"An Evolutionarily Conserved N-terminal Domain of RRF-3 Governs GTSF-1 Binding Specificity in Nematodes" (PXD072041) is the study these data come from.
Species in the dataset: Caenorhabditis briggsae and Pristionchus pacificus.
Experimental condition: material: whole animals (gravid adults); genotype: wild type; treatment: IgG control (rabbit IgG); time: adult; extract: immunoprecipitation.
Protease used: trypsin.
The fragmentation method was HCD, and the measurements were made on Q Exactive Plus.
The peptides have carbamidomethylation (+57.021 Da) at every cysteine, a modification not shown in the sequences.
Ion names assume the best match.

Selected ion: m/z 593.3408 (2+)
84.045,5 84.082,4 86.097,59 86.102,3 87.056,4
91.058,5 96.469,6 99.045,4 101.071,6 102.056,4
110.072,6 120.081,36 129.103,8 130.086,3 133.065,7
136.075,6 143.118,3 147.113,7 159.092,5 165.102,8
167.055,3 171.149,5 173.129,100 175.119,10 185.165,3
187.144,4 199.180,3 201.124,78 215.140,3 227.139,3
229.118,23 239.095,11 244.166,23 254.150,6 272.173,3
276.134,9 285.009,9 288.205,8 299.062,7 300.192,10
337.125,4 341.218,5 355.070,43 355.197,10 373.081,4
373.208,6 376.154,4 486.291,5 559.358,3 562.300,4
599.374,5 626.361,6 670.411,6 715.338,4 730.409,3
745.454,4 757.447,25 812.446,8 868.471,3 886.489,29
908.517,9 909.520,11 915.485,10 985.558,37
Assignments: {"a2+": 173.13, "b2+": 201.12, "imm(L/I)": 86.10, "y9+": 985.56, "y8+": 886.49, "y7+": 757.45, "y2+": 244.17, "internal VE": 229.12, "y3-H2O+": 355.20, "b3+": 300.19, "y1-H2O+": 129.10, "y1+": 147.11, "y3+": 373.21, "y6+": 670.41, "imm(E-H2O)": 84.05, "y4+": 486.29, "y5+": 599.37, "imm(K-NH3)": 84.08, "imm(E)": 102.06, "y8-H2O+": 868.47, "y2-NH3+": 227.14, "y1-NH3+": 130.09}
Shortlist:
#1 SIVESALLEPK [very strong]
Elemental formula: C53H92N12O18
Mass error: +1.5 ppm
Share of listed intensity explained: 60%
Backbone bonds with an ion: 9 of 10
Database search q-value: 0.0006
Taxon: Pristionchus pacificus
Order not shown by the fragments: S1-I2